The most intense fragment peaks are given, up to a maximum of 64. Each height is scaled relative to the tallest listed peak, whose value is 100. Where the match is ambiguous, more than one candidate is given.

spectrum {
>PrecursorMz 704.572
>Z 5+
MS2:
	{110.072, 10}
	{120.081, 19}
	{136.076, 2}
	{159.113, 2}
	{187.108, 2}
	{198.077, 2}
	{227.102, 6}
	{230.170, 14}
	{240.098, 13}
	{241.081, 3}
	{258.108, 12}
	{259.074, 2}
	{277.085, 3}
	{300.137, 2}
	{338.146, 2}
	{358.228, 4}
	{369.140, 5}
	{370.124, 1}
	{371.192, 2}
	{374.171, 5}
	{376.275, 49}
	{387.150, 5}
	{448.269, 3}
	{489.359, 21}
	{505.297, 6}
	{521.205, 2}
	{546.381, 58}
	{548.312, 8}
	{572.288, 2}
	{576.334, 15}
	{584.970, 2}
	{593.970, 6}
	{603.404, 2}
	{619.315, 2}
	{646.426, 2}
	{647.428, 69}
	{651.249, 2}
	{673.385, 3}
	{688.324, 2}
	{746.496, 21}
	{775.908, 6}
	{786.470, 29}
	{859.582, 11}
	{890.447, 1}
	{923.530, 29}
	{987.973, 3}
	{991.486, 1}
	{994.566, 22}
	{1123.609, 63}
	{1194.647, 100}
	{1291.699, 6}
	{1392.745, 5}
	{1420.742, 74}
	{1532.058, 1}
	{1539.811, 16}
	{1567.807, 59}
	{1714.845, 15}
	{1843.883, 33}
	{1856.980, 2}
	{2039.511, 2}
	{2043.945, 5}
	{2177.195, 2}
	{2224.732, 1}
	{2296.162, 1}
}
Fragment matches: [(1194.647, "b9"), (1420.742, "b11"), (647.428, "y4"), (1123.609, "b8"), (1567.807, "b12"), (546.381, "y3"), (376.275, "y1"), (1843.883, "b14"), (786.470, "b5"), (923.530, "b6"), (994.566, "b7"), (746.496, "y5"), (489.359, "y2"), (120.081, "Imm-F"), (1539.811, "a12"), (1714.845, "b13"), (576.334, "b3"), (230.170, "cleaved tag"), (240.098, "int(EQ-H2O)"), (258.108, "int(EQ)"), (859.582, "y6"), (110.072, "Imm-H"), (505.297, "b2"), (227.102, "int(PE)"), (1291.699, "b10"), (369.140, "int(EQE-H2O)"), (374.171, "int(PEF)"), (1392.745, "a11"), (2043.945, "b16-H2O"), (387.150, "int(EQE)"), (358.228, "b1"), (987.973, "b15++"), (277.085, "int(M(ox)E)"), (673.385, "b4"), (521.205, "int(PEFM(ox))"), (187.108, "int(SV)"), (371.192, "int(QEI)"), (259.074, "int(M(ox)E-H2O)"), (159.113, "int(SV-CO)"), (338.146, "int(HAE)")]
Possible peptides:
* (tmt)-QFAPIHAEAPEFM(ox)EMSVEQEILVTGIK(tmt) (0.75)
* (tmt)-QFAPIHAEAPEFMEM(ox)SVEQEILVTGIK(tmt) (0.25)
Source protein: ATP synthase F(1) complex subunit beta, mitochondrial (ATP5F1B, P06576) | Organism: Homo sapiens | Observed mass: 3517.824 Da

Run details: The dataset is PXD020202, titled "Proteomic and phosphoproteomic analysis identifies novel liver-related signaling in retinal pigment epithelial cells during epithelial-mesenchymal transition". The sample analysed here came from Homo sapiens. Conditions of this sample: strain: hiPSC-derived retinal pigment epithelium (from IMR-90 fibroblast iPSCs); material: cells. The digestion used trypsin. Run on Q Exactive. Processing: isotope clusters collapsed and converted to charge 1; other peaks left as measured.